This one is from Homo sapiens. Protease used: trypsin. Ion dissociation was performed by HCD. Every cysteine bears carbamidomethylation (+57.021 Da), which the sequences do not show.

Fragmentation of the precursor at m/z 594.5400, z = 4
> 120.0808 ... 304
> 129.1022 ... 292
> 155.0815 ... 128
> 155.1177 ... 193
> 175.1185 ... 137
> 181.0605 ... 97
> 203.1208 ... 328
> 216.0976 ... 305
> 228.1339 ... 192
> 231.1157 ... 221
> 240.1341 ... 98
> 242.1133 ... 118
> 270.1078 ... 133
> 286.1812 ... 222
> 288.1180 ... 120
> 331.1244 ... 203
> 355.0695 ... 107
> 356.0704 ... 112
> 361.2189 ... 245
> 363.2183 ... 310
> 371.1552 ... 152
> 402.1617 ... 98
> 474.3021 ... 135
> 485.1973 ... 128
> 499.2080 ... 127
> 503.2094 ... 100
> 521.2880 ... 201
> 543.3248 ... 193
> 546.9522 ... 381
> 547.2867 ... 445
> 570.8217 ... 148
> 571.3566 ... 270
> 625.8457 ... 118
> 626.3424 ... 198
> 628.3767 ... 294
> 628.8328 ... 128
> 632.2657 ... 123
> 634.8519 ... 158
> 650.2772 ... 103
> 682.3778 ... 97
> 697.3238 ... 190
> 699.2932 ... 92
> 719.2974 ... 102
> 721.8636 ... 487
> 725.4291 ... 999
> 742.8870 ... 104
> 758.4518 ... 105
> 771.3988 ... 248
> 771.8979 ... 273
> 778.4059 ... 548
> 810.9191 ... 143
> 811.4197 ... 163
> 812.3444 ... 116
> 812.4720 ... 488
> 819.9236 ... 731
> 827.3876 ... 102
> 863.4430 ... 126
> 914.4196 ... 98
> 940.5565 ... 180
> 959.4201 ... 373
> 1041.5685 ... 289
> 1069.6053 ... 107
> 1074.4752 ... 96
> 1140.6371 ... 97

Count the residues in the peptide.
Residues: 23.

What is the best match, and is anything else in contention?
SQDATFSPGSEQAEKSPGPIVSR
Probability: 0.99

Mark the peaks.
y7 (725.4291); y16^2 (819.9236); y16^3 M+1 (547.2867); y16^3 (546.9522); y7^2 (363.2183); b2 (216.0976); imm. F (120.0808); y6 (628.3767); y15^2 M+1 (771.8979); y5 (571.3566); y15^2 (771.3988); y3 (361.2189); y5^2 (286.1812); b3 (331.1244); y12-NH3^2 (626.3424); y9 (940.5565); y16-H2O^2 M+1 (811.4197); y12^2 (634.8519); internal PGSE (371.1552); y11^2 (570.8217); y16-H2O^2 (810.9191); y1 (175.1185); y4 (474.3021); internal DAT-H2O (270.1078); internal PG (155.0815); b5-H2O (485.1973); y17^2 (863.4430); b6-H2O (632.2657); internal DAT (288.1180); y12-H2O^2 (625.8457); internal SPG (242.1133); y10 (1069.6053); y14^2 (742.8870); b6 (650.2772); b7-H2O (719.2974); b5 (503.2094); b4 (402.1617); y11 (1140.6371)

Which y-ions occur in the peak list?
y1, y3, y4, y5, y6, y7, y9, y10, y11, y12, y14, y15, y16 and y17.

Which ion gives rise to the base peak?
Peak at m/z 725.4291, assigned y7: the last 7 residues (PGPIVSR), charge 1+.

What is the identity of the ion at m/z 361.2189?
The ion y3 accounts for m/z 361.2189: the last 3 residues (VSR), charge 1+.

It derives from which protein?
Zinc finger C3HC-type protein 1 (ZC3HC1, Q86WB0), residues 329 to 351.